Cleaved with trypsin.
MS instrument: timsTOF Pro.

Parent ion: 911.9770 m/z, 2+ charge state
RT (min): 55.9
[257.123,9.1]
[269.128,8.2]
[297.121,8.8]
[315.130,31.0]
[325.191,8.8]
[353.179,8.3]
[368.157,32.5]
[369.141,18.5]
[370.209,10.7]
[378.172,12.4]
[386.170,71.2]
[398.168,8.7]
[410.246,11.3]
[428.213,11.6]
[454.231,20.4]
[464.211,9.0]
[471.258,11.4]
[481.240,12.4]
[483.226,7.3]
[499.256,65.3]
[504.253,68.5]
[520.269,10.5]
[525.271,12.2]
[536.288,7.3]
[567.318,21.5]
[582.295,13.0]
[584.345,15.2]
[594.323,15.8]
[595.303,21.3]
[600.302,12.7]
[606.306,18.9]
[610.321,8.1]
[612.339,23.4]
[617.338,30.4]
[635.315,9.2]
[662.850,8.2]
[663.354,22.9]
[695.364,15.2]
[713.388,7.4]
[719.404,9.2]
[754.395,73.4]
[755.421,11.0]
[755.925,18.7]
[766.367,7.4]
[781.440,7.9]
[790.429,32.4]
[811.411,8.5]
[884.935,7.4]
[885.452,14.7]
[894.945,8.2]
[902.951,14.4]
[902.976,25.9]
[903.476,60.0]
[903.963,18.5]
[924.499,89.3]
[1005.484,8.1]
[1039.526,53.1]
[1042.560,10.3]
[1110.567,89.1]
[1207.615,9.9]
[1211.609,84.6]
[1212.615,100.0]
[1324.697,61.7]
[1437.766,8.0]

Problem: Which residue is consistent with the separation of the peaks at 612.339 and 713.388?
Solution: The peaks are 101.049 apart, matching threonine (T) with residue mass 101.048.

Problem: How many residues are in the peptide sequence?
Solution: Residue count: 17.

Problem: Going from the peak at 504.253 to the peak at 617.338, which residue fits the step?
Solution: The spacing comes out at 113.085. That corresponds to leucine or isoleucine (L/I), residue mass 113.084.

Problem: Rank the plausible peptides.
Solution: ENAALLTAN(deam)GLHLSQNR, high

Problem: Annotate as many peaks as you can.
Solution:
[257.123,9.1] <int NAA>
[269.128,8.2] <?>
[297.121,8.8] <b3-H2O+>
[315.130,31.0] <b3+>
[325.191,8.8] <?>
[353.179,8.3] <?>
[368.157,32.5] <b4-H2O+>
[369.141,18.5] <b4-NH3+>
[370.209,10.7] <int NAAL>
[378.172,12.4] <?>
[386.170,71.2] <b4+>
[398.168,8.7] <?>
[410.246,11.3] <?>
[428.213,11.6] <?>
[454.231,20.4] <?>
[464.211,9.0] <?>
[471.258,11.4] <a5+>
[481.240,12.4] <b5-H2O+>
[483.226,7.3] <?>
[499.256,65.3] <b5+>
[504.253,68.5] <y4+>
[520.269,10.5] <y9++>
[525.271,12.2] <?>
[536.288,7.3] <?>
[567.318,21.5] <?>
[582.295,13.0] <?>
[584.345,15.2] <a6+>
[594.323,15.8] <b6-H2O+>
[595.303,21.3] <b6-NH3+>
[600.302,12.7] <y5-NH3+>
[606.306,18.9] <y11++>
[610.321,8.1] <?>
[612.339,23.4] <b6+>
[617.338,30.4] <y5+>
[635.315,9.2] <?>
[662.850,8.2] <y12++>
[663.354,22.9] <?>
[695.364,15.2] <b7-H2O+>
[713.388,7.4] <b7+>
[719.404,9.2] <y13++>
[754.395,73.4] <y6+>
[755.421,11.0] <?>
[755.925,18.7] <?>
[766.367,7.4] <?>
[781.440,7.9] <y15-H2O++>
[790.429,32.4] <y15++>
[811.411,8.5] <?>
[884.935,7.4] <?>
[885.452,14.7] <?>
[894.945,8.2] <?>
[902.951,14.4] <?>
[902.976,25.9] <precursor-H2O++>
[903.476,60.0] <precursor-NH3++>
[903.963,18.5] <?>
[924.499,89.3] <y8+>
[1005.484,8.1] <?>
[1039.526,53.1] <y9+>
[1042.560,10.3] <?>
[1110.567,89.1] <y10+>
[1207.615,9.9] <?>
[1211.609,84.6] <y11+>
[1212.615,100.0] <y11+ M+1>
[1324.697,61.7] <y12+>
[1437.766,8.0] <y13+>